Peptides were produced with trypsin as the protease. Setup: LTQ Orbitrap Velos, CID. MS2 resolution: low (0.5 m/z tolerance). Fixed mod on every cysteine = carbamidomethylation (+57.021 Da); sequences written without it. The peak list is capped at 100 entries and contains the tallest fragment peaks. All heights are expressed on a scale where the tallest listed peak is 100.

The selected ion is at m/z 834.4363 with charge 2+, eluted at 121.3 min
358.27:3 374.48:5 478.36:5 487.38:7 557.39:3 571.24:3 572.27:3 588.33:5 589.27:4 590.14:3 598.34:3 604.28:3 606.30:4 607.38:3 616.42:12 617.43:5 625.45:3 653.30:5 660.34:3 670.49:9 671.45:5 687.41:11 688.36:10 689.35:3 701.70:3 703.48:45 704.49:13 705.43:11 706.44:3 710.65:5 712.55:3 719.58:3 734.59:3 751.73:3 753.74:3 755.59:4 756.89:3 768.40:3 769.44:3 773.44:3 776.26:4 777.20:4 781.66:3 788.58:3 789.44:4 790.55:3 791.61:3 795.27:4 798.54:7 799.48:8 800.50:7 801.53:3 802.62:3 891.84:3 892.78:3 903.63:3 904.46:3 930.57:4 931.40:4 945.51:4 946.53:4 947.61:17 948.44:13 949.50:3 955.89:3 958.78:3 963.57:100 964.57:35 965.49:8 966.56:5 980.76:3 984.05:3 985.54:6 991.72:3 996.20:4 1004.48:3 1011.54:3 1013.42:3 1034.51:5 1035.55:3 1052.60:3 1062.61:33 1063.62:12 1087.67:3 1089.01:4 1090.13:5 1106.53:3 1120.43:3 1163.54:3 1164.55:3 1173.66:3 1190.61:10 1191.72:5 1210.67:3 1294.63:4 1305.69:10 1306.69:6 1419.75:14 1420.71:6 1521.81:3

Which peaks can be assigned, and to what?
y4 (487.38) | y5 (616.42) | y6 (703.48) | y8 (963.57) | y9 (1062.61) | y10 (1190.61) | y11 (1305.69) | y12 (1419.75) | b4 (478.36) | b5 (606.30) | b8 (965.49) | b9 (1052.60) | b11 (1294.63) | b13 (1521.81) | y5-H2O (598.34) | y7-H2O (798.54) | y7-NH3 (799.48) | y8-H2O (945.51) | y10-NH3 (1173.66) | b5-H2O (588.33) | b6-H2O (687.41) | b8-H2O (947.61) | b9-H2O (1034.51) | b10-H2O (1163.54) | y5 13C (617.43) | y6 13C (704.49) | y8 13C (964.57) | b8 13C (966.56) | y9 13C (1063.62) | y10 13C (1191.72) | y11 13C (1306.69) | y12 13C (1420.71)

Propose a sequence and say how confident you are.
TFNDQVFLSELNLK (near certain, 99%)